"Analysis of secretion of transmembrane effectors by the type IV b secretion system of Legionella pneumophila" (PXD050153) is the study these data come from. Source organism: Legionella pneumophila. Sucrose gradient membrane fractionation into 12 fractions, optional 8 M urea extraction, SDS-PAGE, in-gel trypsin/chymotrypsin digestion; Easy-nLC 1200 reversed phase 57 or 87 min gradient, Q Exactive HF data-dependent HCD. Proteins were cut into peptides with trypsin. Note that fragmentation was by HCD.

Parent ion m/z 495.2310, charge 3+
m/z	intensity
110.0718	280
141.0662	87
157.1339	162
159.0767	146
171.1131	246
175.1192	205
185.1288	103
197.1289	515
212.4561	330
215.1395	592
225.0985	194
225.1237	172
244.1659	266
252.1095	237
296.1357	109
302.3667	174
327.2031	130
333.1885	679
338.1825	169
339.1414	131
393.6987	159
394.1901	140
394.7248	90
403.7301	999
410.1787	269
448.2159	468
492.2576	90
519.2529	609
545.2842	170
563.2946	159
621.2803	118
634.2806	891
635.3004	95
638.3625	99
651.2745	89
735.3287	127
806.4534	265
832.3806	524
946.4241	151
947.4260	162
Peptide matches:
#1 ELASHNPTDADSAR | almost certain, 99%
Calculated monoisotopic mass: 1482.6699 Da
Precursor error: +0.9 ppm
Matched intensity: 61%
Measured neutral mass: 1482.671 Da
Order taken from the database: E1-L2, A3-H5, S12-A13
Interpreted peaks:
110.0718	280	imm(H)
141.0662	87	AS-H2O internal
157.1339	162	LA-CO internal
159.0767	146	AS internal
171.1131	246	unknown
175.1192	205	y(1)
185.1288	103	LA internal
197.1289	515	unknown
212.4561	330	unknown
215.1395	592	a(2)
225.0985	194	SH internal
225.1237	172	b(2)-H2O
244.1659	266	unknown
252.1095	237	HN internal
296.1357	109	ASH internal
302.3667	174	unknown
327.2031	130	unknown
333.1885	679	y(3)
338.1825	169	unknown
339.1414	131	SHN internal
393.6987	159	unknown
394.1901	140	unknown
394.7248	90	unknown
403.7301	999	unknown
410.1787	269	ASHN internal
448.2159	468	y(4)
492.2576	90	unknown
519.2529	609	y(5)
545.2842	170	unknown
563.2946	159	unknown
621.2803	118	y(12)^2+
634.2806	891	y(6)
635.3004	95	unknown
638.3625	99	unknown
651.2745	89	unknown
735.3287	127	y(7)
806.4534	265	unknown
832.3806	524	y(8)
946.4241	151	y(9)
947.4260	162	b(9)-H2O